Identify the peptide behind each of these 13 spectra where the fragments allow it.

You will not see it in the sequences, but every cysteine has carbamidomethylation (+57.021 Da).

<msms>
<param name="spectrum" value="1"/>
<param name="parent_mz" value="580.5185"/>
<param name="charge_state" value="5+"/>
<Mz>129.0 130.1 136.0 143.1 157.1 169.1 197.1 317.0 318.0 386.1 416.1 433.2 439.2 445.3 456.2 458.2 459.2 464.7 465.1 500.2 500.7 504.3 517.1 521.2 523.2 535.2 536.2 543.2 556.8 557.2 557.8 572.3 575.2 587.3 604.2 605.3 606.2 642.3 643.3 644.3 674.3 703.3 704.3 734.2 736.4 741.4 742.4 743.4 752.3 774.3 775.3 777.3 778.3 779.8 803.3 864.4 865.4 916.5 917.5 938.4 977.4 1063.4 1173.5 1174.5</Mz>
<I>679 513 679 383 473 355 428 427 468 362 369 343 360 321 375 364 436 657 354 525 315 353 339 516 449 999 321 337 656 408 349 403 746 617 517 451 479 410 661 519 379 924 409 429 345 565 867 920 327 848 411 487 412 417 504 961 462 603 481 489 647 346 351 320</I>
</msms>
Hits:
1) ARKPEFQAIAVEPSNSPVLSGGKPGPHK: 90%
Intensity explained: 22% | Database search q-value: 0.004 | From protein: Cysteine synthase (Tery_1235, Q116I9) | Residues: 196-223 | Taxon: Trichodesmium erythraeum
Matched peaks: 535.2 (y_5) | 777.3 (y_8) | 864.4 (y_9) | 977.4 (y_10) | 1173.5 (y_12) | 779.8 (y_16^2) | 464.7 (b_8^2) | 556.8 (b_10^2) | 129.0 (y_1-H2O) | 536.2 (y_5+i) | 865.4 (y_9+i) | 1174.5 (y_12+i)

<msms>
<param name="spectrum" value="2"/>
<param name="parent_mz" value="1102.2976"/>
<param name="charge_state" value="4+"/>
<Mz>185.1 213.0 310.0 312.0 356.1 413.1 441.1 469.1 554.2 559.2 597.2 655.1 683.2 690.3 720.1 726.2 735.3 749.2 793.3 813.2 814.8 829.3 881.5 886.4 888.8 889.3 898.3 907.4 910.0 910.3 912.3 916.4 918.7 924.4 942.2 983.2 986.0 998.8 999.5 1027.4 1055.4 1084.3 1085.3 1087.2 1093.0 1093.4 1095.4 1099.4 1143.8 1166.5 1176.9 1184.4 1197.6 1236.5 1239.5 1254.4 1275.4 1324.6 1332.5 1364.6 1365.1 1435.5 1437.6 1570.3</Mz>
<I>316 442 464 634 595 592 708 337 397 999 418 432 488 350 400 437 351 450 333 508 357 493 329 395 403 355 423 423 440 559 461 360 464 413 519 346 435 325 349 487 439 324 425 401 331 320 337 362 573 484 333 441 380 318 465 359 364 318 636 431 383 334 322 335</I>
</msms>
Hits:
1) LAPDVEIETDKPEEIPPDIQQISDELVVHTYWM[Oxidation]PLDSK: 25%
2) something unlisted: 75%
Matched peaks: 559.2 (y_5) | 1055.4 (y_8) | 1364.6 (y_23^2) | 910.0 (y_23^3) | 185.1 (b_2) | 655.1 (b_12^2) | 1437.6 (b_13) | 1236.5 (b_22^2)

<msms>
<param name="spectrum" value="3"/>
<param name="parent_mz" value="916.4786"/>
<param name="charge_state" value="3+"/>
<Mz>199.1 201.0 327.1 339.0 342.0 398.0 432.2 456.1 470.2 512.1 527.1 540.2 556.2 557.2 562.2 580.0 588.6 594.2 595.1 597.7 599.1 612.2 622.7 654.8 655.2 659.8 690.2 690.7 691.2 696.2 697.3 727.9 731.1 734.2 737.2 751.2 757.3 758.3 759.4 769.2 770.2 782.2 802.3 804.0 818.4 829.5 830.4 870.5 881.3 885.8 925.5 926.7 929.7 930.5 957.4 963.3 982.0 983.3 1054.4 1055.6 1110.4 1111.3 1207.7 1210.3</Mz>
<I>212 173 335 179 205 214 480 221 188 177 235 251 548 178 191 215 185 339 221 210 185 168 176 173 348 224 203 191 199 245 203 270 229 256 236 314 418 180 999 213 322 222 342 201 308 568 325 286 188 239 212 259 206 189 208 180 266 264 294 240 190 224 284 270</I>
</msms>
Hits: unidentified

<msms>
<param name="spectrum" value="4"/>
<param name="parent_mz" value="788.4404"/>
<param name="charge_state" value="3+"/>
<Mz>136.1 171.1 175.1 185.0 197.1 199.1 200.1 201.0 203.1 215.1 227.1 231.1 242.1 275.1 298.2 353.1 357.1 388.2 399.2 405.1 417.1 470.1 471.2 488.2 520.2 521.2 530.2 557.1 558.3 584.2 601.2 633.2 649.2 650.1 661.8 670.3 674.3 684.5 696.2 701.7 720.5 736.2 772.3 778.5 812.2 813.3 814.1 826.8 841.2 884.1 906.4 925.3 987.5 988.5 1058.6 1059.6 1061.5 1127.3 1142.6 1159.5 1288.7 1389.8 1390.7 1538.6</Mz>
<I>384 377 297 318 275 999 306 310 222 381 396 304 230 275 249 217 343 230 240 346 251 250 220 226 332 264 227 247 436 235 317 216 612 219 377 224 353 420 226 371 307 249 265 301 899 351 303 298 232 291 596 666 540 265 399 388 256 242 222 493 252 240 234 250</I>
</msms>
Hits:
1) LLAETEGIFTETAGGTTIAVLKK: 99%
Intensity explained: 28% | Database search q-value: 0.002 | From protein: Threonine synthase (Tery_4348, Q10WN4) | Residues: 350-372 | Taxon: Trichodesmium erythraeum
Matched peaks: 275.1 (y_2) | 388.2 (y_3) | 558.3 (y_5) | 772.3 (y_7) | 987.5 (y_10) | 1058.6 (y_11) | 530.2 (y_11^2) | 1159.5 (y_12) | 1288.7 (y_13) | 1389.8 (y_14) | 227.1 (b_2) | 298.2 (b_3) | 470.1 (y_4-NH3) | 696.2 (b_7-H2O) | 199.1 (a_2) | 399.2 (a_4) | 1390.7 (y_14+i)

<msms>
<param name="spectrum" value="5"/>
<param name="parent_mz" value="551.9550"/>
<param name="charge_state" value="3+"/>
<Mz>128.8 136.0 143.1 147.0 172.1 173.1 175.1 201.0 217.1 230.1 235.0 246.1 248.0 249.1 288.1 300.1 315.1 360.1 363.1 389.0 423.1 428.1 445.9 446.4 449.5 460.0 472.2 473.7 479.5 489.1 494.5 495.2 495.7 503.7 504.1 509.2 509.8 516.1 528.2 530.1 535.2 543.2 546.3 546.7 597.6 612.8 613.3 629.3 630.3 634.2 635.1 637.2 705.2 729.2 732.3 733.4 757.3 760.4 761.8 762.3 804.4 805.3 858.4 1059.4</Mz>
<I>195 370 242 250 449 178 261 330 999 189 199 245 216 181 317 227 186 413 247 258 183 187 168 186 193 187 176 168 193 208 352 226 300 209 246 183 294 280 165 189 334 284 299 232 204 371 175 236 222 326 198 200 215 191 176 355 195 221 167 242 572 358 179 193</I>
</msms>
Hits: not identified

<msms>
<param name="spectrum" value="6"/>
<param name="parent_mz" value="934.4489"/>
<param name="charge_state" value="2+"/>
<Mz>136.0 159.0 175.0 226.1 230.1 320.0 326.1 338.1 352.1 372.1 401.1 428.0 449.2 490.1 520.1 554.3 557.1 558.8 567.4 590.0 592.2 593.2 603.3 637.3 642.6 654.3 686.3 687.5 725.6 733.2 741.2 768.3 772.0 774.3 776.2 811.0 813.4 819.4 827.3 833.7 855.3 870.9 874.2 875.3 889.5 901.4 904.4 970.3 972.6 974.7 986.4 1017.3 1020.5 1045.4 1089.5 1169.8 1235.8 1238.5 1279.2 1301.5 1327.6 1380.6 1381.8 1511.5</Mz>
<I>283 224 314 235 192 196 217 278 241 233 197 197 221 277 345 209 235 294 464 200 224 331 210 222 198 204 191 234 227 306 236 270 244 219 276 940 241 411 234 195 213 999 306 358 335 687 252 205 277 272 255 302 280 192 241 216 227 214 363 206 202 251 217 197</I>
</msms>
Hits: no peptide assigned

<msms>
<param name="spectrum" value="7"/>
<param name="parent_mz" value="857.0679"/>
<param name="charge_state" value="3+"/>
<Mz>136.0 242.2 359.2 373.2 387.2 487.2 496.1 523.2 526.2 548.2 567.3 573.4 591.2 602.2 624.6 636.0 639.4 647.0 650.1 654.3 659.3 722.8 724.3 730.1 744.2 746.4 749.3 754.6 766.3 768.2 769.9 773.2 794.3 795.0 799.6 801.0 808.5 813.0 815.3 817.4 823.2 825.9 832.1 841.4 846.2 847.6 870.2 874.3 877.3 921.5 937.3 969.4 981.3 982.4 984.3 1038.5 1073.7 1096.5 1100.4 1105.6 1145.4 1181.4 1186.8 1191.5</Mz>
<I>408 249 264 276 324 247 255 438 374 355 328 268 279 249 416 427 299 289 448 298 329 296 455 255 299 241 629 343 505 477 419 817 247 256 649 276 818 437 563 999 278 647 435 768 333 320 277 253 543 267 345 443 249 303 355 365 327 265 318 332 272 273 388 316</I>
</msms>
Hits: unknown

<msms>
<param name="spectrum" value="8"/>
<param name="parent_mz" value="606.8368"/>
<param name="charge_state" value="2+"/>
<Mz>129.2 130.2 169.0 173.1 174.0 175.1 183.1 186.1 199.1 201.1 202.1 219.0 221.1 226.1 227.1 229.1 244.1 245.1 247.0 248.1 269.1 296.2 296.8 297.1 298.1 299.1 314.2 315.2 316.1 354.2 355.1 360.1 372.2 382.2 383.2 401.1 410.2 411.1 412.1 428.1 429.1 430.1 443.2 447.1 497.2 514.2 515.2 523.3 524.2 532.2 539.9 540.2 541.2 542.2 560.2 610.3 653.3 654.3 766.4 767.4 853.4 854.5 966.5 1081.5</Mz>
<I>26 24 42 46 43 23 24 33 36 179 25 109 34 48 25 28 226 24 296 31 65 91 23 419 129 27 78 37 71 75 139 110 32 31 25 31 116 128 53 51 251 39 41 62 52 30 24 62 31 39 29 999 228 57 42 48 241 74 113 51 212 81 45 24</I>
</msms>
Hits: unknown

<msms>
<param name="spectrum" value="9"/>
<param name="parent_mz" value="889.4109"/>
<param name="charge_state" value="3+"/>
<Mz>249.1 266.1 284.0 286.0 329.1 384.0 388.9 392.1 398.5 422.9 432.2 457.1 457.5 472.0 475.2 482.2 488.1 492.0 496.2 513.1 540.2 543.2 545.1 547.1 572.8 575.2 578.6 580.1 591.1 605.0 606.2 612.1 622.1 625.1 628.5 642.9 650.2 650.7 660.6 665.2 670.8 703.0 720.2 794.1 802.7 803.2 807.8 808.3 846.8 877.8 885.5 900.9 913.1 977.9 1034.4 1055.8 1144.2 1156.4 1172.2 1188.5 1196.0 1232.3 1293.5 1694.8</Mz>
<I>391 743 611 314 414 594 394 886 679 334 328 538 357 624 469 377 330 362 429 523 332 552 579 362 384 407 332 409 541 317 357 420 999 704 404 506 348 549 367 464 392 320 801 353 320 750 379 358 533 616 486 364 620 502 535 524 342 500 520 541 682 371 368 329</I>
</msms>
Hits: unassigned

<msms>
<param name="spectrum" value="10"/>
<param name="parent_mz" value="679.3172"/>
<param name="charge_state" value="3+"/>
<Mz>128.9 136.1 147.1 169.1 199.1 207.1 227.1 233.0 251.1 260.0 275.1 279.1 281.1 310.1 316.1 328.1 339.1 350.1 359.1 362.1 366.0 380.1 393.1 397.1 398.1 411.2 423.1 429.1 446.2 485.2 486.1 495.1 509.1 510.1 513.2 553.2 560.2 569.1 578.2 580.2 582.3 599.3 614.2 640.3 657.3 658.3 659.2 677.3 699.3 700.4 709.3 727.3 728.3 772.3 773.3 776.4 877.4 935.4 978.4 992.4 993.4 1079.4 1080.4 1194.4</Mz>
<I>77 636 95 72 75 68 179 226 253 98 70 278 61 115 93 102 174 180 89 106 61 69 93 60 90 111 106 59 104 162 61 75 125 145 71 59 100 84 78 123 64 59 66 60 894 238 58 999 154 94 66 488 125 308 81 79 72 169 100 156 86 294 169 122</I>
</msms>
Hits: not identified

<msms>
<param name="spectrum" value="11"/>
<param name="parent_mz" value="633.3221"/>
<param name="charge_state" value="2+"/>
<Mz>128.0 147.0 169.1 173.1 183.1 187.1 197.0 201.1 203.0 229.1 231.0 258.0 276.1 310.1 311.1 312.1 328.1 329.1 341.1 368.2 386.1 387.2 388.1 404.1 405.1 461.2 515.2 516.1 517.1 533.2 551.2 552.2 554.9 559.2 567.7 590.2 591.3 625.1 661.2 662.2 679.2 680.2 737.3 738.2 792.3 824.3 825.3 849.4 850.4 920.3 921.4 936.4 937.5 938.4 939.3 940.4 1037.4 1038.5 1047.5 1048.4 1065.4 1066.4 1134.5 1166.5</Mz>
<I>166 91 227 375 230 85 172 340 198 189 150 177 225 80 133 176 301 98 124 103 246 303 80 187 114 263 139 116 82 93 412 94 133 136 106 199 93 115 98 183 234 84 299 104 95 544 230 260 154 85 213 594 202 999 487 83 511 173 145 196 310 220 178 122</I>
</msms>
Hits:
1) EQEIYSQAVAK: 45%
2) something unlisted: 55%
Matched peaks: 147.0 (y_1) | 258.0 (b_2) | 387.2 (b_3) | 1048.4 (b_9) | 201.1 (y_2-NH3)

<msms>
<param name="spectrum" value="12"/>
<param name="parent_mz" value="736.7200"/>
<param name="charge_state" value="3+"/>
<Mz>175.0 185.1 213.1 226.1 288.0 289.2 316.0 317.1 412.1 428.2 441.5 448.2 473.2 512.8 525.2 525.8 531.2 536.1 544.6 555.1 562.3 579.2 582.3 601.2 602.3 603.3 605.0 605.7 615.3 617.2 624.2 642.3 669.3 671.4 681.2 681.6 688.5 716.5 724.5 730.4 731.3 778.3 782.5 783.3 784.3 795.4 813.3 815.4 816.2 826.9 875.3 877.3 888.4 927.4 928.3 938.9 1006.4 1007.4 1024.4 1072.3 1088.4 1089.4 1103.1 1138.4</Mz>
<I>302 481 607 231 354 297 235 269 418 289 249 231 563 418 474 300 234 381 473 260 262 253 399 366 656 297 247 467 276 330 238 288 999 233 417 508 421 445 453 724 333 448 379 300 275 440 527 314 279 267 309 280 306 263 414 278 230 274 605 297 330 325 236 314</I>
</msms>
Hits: no reliable match

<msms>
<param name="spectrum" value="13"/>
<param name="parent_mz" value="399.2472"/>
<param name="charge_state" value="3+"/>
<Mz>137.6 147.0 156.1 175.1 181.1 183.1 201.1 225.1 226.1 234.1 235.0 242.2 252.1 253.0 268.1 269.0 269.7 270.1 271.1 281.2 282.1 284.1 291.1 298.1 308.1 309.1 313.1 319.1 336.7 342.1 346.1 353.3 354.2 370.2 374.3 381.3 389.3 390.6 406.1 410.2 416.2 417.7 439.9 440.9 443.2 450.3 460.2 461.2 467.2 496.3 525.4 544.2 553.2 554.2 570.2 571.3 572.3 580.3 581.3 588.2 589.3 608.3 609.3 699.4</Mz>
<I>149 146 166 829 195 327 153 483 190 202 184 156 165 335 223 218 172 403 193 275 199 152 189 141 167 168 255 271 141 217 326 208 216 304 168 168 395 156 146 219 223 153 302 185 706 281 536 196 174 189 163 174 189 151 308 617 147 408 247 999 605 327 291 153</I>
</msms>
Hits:
1) LRQPIQATLR: 80%
2) something unlisted: 20%
Matched peaks: 175.1 (y_1) | 389.3 (y_3) | 460.2 (y_4) | 588.2 (y_5) | 270.1 (b_2) | 608.3 (b_5) | 252.1 (b_2-H2O) | 242.2 (a_2) | 370.2 (a_3) | 467.2 (a_4) | 461.2 (y_4+i)

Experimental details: The specimen is from Trichodesmium erythraeum IMS101. Sample conditions: strain: IMS101. Proteolysis: trypsin. What were the spectra measured on? Orbitrap Fusion. Low-resolution MS/MS; allow 0.5 m/z on fragment masses.